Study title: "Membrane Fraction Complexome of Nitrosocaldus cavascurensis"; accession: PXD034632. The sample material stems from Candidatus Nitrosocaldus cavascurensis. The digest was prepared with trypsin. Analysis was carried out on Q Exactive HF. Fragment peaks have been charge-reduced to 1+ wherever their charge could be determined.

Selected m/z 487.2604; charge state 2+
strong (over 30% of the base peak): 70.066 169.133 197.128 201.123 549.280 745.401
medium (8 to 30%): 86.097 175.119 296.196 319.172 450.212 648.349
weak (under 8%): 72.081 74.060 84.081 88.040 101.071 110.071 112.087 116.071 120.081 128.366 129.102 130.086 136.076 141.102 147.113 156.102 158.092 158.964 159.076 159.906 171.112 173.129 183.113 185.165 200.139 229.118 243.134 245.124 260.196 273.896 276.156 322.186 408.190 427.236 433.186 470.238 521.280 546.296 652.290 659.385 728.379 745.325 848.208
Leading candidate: DIPVVMGSR
Probability: 99%
Mods: none | Molecular formula: C41H72N12O13S | Calculated monoisotopic mass: 972.5063 Da | Precursor mass error: -0.0 ppm | Protein match: Putative subtilase family protein (NCAV_0189, A0A2K5AP55) | Residues: 1223-1231 | Protein's organism: Candidatus Nitrosocaldus | Precursor neutral mass: 972.506 Da
Peaks accounted for: 175.119 y(1) +R; 319.172 y(3) +GS; 450.212 y(4) +M; 549.280 y(5) +V; 648.349 y(6) +V; 745.401 y(7) +P; 229.118 b(2) +DI; 158.092 y(1)-NH3; 245.124 y(2)-NH3; 433.186 y(4)-NH3; 728.379 y(7)-NH3; 88.040 a(1); 201.123 a(2); 169.133 int(PV-CO); 197.128 int(PV); 296.196 int(PVV); 427.236 int(PVVM); 70.066 immonium P; 72.081 immonium V; 86.097 immonium L/I; 112.087 immonium R-NH3